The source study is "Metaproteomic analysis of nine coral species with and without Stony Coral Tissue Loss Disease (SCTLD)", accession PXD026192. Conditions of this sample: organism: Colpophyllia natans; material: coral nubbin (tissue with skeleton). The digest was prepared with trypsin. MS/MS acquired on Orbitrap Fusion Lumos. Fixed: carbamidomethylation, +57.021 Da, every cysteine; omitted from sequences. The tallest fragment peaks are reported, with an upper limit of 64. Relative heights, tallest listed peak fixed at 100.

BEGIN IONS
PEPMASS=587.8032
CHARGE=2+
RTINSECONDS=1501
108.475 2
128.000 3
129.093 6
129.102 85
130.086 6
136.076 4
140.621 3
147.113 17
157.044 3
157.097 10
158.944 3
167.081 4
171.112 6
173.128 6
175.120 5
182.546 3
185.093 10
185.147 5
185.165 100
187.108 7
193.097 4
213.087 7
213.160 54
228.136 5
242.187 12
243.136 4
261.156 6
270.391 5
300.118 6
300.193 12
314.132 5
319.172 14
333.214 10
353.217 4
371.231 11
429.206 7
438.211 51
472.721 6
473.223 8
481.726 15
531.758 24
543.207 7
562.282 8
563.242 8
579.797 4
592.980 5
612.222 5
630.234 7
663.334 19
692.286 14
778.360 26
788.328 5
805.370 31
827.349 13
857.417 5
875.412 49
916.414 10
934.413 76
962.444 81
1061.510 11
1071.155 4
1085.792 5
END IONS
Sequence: LVSPDTNDSVK
Certainty: 99%
Modified residues: none; Elemental formula: C49H83N13O20; Explained intensity: 65%; Backbone bonds with an ion: 8 of 10; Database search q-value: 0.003; Observed mass: 1173.592 Da; Specificity: one end was not made by the enzyme; Stretches of unproven order: N7-D8, S9-V10
Annotation: 129.102 y1-H2O+ | 130.086 y1-NH3+ | 147.113 y1+ | 157.097 int SP-CO | 167.081 int SP-H2O | 185.093 int SP | 185.165 a2+ | 187.108 int VS | 213.087 int PD | 213.160 b2+ | 300.118 int SPD | 300.193 b3+ | 314.132 int PDT | 333.214 y3+ | 429.206 y8-H2O++ | 438.211 y8++ | 472.721 y9-H2O++ | 481.726 y9++ | 543.207 int PDTND | 562.282 y5+ | 630.234 int PDTNDS | 663.334 y6+ | 778.360 y7+ | 875.412 y8+ | 962.444 y9+ | 1061.510 y10+